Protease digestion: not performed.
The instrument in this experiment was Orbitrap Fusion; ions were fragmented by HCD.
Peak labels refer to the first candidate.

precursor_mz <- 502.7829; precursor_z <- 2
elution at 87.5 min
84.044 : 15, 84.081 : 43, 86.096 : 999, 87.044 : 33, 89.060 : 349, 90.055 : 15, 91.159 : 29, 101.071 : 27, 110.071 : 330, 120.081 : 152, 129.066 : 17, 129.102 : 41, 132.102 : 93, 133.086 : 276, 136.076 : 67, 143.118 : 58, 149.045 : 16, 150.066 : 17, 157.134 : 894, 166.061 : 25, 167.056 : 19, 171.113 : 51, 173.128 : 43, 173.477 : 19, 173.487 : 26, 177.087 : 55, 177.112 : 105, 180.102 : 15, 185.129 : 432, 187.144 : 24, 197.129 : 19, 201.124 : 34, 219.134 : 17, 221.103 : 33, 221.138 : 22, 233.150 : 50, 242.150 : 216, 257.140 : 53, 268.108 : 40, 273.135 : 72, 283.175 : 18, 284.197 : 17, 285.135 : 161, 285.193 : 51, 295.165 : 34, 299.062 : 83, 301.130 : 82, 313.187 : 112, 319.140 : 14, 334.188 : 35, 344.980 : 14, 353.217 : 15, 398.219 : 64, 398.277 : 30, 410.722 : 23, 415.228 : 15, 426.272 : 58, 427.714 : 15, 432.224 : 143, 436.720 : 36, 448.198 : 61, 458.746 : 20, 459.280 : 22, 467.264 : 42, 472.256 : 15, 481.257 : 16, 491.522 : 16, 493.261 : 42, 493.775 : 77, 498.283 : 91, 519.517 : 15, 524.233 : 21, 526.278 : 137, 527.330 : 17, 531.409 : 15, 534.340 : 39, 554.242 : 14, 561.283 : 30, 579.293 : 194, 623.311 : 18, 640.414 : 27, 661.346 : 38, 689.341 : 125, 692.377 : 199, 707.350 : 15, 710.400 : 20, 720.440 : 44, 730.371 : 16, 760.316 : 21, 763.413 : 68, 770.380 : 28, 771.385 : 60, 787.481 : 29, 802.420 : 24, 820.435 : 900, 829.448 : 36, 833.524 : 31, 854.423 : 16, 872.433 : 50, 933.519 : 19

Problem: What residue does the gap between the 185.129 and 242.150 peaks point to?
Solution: That is a gap of 57.021, so it matches glycine (G) (residue mass 57.021).

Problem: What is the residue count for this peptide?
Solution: 9 residues in total.

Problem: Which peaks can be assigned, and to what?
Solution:
132.102 → y1 +I
295.165 → y2 +Y
432.224 → y3 +H
579.293 → y4 +F
692.377 → y5 +I
763.413 → y6 +A
820.435 → y7 +G
410.722 → y7 2+
933.519 → y8 +L
467.264 → y8 2+
185.129 → b2 +AL
242.150 → b3 +G
313.187 → b4 +A
426.272 → b5 +I
710.400 → b7 +FH
561.283 → y4-H2O
157.134 → a2
285.193 → a4
398.277 → a5
493.775 → parent-H2O 2+
101.071 → internal-GA-CO
129.066 → internal-GA
143.118 → internal-LG-CO
171.113 → internal-LG
257.140 → internal-FH-CO
273.135 → internal-HY-CO
285.135 → internal-FH
301.130 → internal-HY
398.219 → internal-IFH
448.198 → internal-FHY
86.096 → immonium L/I
110.071 → immonium H
120.081 → immonium F
136.076 → immonium Y

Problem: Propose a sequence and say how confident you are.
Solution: ALGAIFHYI
Conf.: very high

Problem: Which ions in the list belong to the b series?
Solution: b2, b3, b4, b5 and b7.

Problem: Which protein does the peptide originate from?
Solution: Ectonucleoside triphosphate diphosphohydrolase 6 (ENTPD6, O75354), residues 465 to 473.